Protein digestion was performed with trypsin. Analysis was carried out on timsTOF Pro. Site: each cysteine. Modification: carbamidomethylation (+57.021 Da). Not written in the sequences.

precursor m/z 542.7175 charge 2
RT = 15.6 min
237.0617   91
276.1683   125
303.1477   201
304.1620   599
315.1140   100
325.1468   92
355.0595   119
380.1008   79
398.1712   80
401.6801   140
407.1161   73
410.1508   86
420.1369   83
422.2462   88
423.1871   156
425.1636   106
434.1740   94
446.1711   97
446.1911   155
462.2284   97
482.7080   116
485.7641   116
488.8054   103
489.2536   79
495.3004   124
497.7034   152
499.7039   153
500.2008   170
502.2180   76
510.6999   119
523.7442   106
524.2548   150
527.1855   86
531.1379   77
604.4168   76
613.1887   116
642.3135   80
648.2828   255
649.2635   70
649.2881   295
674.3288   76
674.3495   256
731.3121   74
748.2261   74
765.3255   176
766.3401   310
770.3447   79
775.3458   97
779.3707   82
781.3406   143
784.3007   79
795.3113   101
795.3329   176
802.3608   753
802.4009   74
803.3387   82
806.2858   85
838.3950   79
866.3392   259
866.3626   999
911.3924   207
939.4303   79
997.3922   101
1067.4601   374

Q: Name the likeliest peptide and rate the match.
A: SMAM(+15.99)NEEEK
Certainty: near certain

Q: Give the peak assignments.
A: 866.3626 = y7; 802.3608 = y7-64; 648.2828 = y5; 425.1636 = y7-17^2; 795.3113 = y6; 997.3922 = y8

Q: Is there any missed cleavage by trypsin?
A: Zero missed sites.

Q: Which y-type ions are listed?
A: y5, y6, y7 and y8.